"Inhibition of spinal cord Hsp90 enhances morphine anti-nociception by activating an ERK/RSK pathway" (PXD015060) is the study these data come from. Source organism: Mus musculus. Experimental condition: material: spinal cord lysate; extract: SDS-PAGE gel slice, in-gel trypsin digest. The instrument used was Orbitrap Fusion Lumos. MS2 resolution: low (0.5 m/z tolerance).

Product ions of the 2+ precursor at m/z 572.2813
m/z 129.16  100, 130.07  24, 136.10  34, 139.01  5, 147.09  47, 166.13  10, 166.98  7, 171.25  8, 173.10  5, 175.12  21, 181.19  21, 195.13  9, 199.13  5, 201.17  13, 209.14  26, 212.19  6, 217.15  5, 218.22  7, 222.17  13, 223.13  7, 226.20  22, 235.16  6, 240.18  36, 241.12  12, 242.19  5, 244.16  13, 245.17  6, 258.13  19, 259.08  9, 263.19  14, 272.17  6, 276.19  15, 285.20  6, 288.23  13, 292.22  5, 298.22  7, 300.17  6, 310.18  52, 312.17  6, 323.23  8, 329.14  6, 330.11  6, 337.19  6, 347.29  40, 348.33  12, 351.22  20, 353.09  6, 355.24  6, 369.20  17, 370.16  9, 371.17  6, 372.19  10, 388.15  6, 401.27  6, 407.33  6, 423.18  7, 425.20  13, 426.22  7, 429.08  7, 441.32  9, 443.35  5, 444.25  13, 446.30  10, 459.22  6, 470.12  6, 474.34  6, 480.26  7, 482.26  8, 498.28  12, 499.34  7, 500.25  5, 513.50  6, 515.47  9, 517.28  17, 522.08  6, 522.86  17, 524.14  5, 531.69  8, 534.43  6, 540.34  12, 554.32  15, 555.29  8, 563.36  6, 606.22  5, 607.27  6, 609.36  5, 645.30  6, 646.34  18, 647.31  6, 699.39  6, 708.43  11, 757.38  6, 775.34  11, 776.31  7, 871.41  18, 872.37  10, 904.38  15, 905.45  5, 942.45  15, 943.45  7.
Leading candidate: [Ammonia-loss]-QKEEEAVAEK
ID confidence: 99%
Elemental formula: C48H78N12O20 | Precursor mass error: +2.2 ppm | Explained intensity: 36% | Bond coverage: 8 of 9 | Measured neutral mass: 1142.548 Da
Ions assigned:
- 129.16: y1-H2O
- 147.09: y1
- 212.19: a2
- 222.17: b2-H2O
- 240.18: b2
- 258.13: y2-H2O
- 276.19: y2
- 329.14: y3-H2O
- 347.29: y3
- 351.22: b3-H2O
- 369.20: b3
- 446.30: y4
- 480.26: b4-H2O
- 498.28: b4
- 517.28: y5
- 646.34: y6
- 647.31: y6 isotope
- 757.38: y7-H2O
- 775.34: y7
- 776.31: y7 isotope
- 904.38: y8
- 905.45: y8 isotope